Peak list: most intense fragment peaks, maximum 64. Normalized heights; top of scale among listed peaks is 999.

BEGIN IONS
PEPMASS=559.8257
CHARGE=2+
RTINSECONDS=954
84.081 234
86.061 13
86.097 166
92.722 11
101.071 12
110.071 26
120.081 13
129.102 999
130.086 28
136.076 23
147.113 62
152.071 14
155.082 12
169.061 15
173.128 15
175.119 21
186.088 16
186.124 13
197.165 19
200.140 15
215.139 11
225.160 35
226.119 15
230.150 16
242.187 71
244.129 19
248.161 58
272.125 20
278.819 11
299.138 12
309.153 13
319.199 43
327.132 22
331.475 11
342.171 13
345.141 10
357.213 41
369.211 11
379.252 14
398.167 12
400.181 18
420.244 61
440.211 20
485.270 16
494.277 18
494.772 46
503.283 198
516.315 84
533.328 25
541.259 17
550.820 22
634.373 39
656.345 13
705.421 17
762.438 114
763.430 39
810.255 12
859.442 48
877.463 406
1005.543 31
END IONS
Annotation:
147.113: y1
248.161: y2
319.199: y3
420.244: y4
533.328: y5
634.373: y6
705.421: y7
762.438: y8
877.463: y9
1005.543: y10
503.283: y10 2+
242.187: b2
357.213: b3
485.270: b5
129.102: y1-H2O
130.086: y1-NH3
230.150: y2-H2O
859.442: y9-H2O
494.277: y10-H2O 2+
494.772: y10-NH3 2+
225.160: b2-NH3
550.820: prec-H2O 2+
215.139: internal TL
244.129: internal KD
345.141: internal DGAT
84.081: immonium K-NH3
86.097: immonium L/I
What it could be:
#1 LKDGATLTATK	0.99
PTMs: none
Chemical formula: C48H87N13O17
Monoisotopic mass: 1117.6343 Da
Explained intensity: 83%
Species: Anaerostipes caccae
Precursor neutral mass: 1117.637 Da
Order not fixed by the main ion series: none

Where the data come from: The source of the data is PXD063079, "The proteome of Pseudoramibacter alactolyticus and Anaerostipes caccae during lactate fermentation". The study covers Anaerostipes caccae and Pseudoramibacter alactolyticus. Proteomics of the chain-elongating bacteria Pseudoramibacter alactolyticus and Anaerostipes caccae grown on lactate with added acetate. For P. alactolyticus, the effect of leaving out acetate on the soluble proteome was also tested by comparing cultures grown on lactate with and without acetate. Sample details: material: cells; time: mid-exponential phase. Proteins were digested with trypsin. The spectra come from Q Exactive, and fragmentation was by HCD.